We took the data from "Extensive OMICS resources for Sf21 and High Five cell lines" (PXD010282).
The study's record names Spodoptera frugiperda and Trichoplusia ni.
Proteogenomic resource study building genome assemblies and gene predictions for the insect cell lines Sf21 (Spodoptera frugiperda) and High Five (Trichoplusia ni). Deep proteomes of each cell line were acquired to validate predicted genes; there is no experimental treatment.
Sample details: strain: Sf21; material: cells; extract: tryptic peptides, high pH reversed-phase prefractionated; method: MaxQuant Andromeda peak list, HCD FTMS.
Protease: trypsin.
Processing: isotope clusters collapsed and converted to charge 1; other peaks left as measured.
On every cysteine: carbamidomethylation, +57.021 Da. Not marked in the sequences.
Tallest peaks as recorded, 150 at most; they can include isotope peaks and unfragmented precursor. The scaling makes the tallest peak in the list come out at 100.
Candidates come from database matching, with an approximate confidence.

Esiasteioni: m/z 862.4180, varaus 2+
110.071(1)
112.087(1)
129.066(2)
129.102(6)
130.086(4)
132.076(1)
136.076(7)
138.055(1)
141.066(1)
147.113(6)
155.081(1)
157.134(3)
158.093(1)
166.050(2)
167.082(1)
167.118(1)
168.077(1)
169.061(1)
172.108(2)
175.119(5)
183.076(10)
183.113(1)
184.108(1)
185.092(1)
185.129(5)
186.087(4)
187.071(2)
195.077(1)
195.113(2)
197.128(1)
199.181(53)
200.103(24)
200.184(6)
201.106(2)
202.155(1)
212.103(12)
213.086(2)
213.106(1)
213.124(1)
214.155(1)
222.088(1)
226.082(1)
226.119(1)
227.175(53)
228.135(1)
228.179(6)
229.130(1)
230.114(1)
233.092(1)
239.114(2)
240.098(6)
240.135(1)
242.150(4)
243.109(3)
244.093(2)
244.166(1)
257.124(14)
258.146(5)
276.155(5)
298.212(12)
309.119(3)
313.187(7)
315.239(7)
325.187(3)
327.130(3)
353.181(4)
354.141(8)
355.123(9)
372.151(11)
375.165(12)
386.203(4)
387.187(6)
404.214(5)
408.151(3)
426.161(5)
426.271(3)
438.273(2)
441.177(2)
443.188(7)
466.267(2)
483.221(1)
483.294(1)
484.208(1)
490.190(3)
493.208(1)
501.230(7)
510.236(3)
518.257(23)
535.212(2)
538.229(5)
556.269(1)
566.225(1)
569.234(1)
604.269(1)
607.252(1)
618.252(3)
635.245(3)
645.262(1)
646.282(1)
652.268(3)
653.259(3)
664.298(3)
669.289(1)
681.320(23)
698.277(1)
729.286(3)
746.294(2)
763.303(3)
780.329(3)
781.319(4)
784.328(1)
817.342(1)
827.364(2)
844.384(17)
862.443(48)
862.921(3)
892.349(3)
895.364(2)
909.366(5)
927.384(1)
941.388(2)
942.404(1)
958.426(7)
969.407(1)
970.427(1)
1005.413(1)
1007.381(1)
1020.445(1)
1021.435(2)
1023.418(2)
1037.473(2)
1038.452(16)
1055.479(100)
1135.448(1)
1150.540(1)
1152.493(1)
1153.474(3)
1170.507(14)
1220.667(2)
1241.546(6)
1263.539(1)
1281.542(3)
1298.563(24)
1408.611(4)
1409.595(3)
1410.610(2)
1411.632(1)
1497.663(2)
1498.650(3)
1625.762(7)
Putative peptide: LLAQGADPNYYNQEK
Probability correct: 99%
Also possible: nothing close
Modifications: none | Chemical formula: C76H114N20O26 | Calculated mass: 1722.8213 Da | Share of listed intensity explained: 72% | Bonds covered: 13 of 14 | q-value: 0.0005
Identified fragments:
  1055.479 y(8)
  199.181 a(2)
  227.175 b(2)
  200.103 int(AQ)
  1298.563 y(11)
  518.257 y(4)
  681.320 y(5)
  844.384 y(6)
  1038.452 y(8)-NH3
  257.124 int(AQG)
  1170.507 y(9)
  298.212 b(3)
  375.165 int(PNY)
  212.103 int(PN)
  372.151 int(NQE)
  354.141 int(NQE-H2O)
  313.187 int(LAQ)
  958.426 y(7)
  136.076 Y immonium
  501.230 y(4)-NH3
  1241.546 y(10)
  200.184 a(2) isotope
  129.102 y(1)-H2O
  387.187 y(3)-NH3
  228.179 b(2) isotope
  147.113 y(1)
  276.155 y(2)
  538.229 int(PNYY)
  185.129 int(LA)
  404.214 y(3)
  258.146 y(2)-H2O
  386.203 y(3)-H2O
  130.086 y(1)-NH3
  186.087 int(QG)
  1408.611 y(12)-H2O
  652.268 int(PNYYN)
  243.109 int(NQ)
  664.298 y(5)-NH3
  327.130 int(DPN)
  426.271 b(4)
  780.329 int(PNYYNQ)
  1153.474 y(9)-NH3
  1281.542 y(11)-NH3
  1409.595 y(12)-NH3
  490.190 int(DPNY)
  157.134 int(LA-CO)
  466.267 b(5)-NH3
  244.093 int(GAD)
  1497.663 y(13)
  201.106 int(AQ) isotope
  827.364 y(6)-NH3
  1410.610 y(12)-NH3 isotope
  129.066 int(GA)
  172.108 int(AQ-CO)
  441.177 int(NYY)
  1037.473 y(8)-H2O
  213.086 int(DP)
  187.071 int(AD)
  535.212 int(YNQE)
  184.108 int(PN-CO)
  569.234 int(YYNQ)
  483.294 b(5)
  158.093 int(QG-CO)
  185.092 int(DP-CO)
  213.106 int(PN) isotope
  1152.493 y(9)-H2O